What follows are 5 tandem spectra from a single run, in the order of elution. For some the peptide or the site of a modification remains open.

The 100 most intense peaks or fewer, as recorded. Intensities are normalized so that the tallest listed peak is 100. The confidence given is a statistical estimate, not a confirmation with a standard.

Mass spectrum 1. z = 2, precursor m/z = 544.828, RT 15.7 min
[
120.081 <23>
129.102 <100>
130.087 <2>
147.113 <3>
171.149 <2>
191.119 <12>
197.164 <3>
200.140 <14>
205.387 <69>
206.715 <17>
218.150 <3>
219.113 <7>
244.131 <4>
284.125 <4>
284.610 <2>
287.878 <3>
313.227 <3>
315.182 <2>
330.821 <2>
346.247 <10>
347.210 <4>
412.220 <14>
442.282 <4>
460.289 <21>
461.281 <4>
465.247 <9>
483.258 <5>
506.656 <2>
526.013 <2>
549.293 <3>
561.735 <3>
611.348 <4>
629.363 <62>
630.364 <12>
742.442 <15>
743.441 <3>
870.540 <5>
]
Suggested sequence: FAKLPADKAK [99%]
Formula: C51H85N13O13; Theoretical neutral mass: 1087.6390 Da; Cleavages seen: 7 of 9
Marked peaks: 120.081 (imm. F), 129.102 (y1-H2O), 130.087 (y1-NH3), 147.113 (y1), 191.119 (a2), 200.140 (y2-H2O), 218.150 (y2), 219.113 (b2), 284.125 (internal-PAD), 315.182 (y6²⁺), 346.247 (y3), 347.210 (b3), 412.220 (internal-PADK), 442.282 (b4-H2O), 460.289 (b4), 461.281 (y4), 483.258 (internal-PADKA), 611.348 (b6-NH3), 629.363 (y6), 630.364 (y6 13C), 742.442 (y7), 743.441 (y7 13C), 870.540 (y8)

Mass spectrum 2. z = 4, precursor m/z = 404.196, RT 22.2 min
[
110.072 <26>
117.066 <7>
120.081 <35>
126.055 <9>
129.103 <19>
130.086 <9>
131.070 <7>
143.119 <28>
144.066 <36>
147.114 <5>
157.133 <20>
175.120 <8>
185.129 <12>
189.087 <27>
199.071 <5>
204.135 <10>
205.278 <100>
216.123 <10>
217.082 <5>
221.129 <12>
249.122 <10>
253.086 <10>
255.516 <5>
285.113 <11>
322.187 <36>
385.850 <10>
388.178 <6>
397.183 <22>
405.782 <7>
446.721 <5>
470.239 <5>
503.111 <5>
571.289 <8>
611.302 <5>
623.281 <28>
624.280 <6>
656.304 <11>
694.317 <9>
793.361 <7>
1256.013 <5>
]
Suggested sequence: DTSGLTFVHGEHEGK [99%]
Formula: C69H104N20O25; Theoretical neutral mass: 1612.7481 Da; Cleavages seen: 7 of 14
Marked peaks: 110.072 (imm. H), 120.081 (imm. F), 129.103 (y1-H2O), 130.086 (y1-NH3), 147.114 (y1), 189.087 (a2), 199.071 (b2-H2O), 204.135 (y2), 217.082 (b2), 388.178 (y7-H2O²⁺), 397.183 (y7²⁺), 446.721 (y8²⁺), 470.239 (y4), 656.304 (y6), 793.361 (y7)

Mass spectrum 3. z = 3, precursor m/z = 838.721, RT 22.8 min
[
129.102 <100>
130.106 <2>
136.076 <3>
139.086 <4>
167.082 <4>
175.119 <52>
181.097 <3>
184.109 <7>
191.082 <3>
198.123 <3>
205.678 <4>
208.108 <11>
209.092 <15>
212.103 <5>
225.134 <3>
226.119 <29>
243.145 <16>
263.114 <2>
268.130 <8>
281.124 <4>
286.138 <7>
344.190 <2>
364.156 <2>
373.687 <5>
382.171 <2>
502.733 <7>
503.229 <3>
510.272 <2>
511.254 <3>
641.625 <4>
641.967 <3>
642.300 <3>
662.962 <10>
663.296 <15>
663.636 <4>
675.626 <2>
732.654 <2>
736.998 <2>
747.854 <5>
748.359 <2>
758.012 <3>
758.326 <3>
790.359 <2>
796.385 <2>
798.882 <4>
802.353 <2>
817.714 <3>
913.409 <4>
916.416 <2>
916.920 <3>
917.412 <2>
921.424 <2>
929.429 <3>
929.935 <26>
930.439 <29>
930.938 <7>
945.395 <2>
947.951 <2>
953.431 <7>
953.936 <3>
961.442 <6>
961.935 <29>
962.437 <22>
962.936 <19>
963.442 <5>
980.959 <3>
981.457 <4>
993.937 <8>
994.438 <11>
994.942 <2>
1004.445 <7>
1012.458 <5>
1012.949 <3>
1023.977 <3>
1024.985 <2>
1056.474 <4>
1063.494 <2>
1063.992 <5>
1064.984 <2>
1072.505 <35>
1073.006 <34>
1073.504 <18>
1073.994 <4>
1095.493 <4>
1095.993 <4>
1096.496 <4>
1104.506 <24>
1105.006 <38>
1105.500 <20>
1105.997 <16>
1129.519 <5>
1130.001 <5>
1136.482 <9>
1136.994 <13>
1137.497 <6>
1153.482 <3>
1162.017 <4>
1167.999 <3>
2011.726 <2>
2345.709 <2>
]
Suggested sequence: KNPSTPM[Oxidation]M[Oxidation]TVYLDEEHRYDR [90%]
Formula: C106H164N30O37S2; Theoretical neutral mass: 2513.1315 Da; Cleavages seen: 8 of 19
Marked peaks: 136.076 (imm. Y), 175.119 (y1), 225.134 (b2-H2O), 226.119 (b2-NH3), 243.145 (b2), 268.130 (internal-PST-H2O), 286.138 (internal-PST), 373.687 (y5²⁺), 502.733 (y7²⁺), 510.272 (b5-H2O), 511.254 (b5-NH3), 747.854 (y11²⁺), 748.359 (y11²⁺ 13C), 913.409 (y14-CH4SO²⁺), 945.395 (y14²⁺), 953.431 (b16²⁺), 953.936 (b16²⁺ 13C), 961.935 (y15-CH4SO²⁺), 962.437 (y15-CH4SO²⁺ 13C), 962.936 (y15-CH4SO²⁺ 13C2), 963.442 (y15-CH4SO²⁺ 13C3), 993.937 (y15²⁺), 994.438 (y15²⁺ 13C), 994.942 (y15²⁺ 13C2), 1004.445 (y7), 1104.506 (b18-NH3²⁺), 1105.006 (b18-NH3²⁺ 13C), 1105.500 (b18-NH3²⁺ 13C2), 1105.997 (b18-NH3²⁺ 13C3), 1136.482 (y18²⁺), 1162.017 (b19-NH3²⁺)

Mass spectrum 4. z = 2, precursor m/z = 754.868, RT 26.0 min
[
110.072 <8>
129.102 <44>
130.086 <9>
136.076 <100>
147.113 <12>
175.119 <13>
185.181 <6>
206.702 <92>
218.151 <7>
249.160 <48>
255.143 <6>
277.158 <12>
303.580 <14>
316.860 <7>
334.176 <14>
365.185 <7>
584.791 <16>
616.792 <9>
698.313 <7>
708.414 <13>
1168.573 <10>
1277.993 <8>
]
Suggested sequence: YLGMDNHTVIM[Oxidation]AK [75%]; alternatively YLGM[Oxidation]DNHTVIMAK [15%]
These differ only in where the modification sits.
Marked peaks (top candidate): 110.072 (imm. H), 129.102 (y1-H2O), 130.086 (y1-NH3), 136.076 (imm. Y), 147.113 (y1), 218.151 (y2), 249.160 (a2), 277.158 (b2), 334.176 (b3), 365.185 (y3), 584.791 (y11-CH4SO²⁺), 616.792 (y11²⁺), 1168.573 (y11-CH4SO)

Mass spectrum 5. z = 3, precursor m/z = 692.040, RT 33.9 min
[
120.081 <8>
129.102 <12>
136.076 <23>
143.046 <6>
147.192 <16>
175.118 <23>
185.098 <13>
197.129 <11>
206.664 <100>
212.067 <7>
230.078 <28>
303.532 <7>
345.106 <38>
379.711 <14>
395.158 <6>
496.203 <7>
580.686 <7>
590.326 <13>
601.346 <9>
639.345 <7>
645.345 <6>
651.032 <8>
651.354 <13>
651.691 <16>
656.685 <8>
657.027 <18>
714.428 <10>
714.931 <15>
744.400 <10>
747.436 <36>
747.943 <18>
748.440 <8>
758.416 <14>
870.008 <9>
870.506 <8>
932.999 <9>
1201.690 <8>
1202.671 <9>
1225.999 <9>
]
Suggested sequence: no confident match

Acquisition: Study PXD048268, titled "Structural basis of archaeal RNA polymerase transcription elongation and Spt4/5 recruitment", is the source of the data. The specimen is from Pyrococcus furiosus. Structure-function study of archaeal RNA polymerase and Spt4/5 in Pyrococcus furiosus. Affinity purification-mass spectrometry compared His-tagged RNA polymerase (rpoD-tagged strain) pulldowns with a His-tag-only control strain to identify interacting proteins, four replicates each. His-tag pulldown on MagneHis beads from lysed cells, acetone precipitation, SDS-PAGE with 23 gel slices, in-gel trypsin digestion, C18 nanoLC, Q Exactive HF DDA Top30; Mascot-merged results per lane. The sample: material: His-tag affinity eluate from cell lysate; genotype: His-tagged rpoD (RNA polymerase subunit D); treatment: pulldown bait: His-tagged RNA polymerase; time: 12 hours growth; medium: half-strength SME with yeast extract, peptone, pyruvate; setting: 95 °C, anaerobic. enzyme=trypsin. Mass spectrometer used: Q Exactive HF.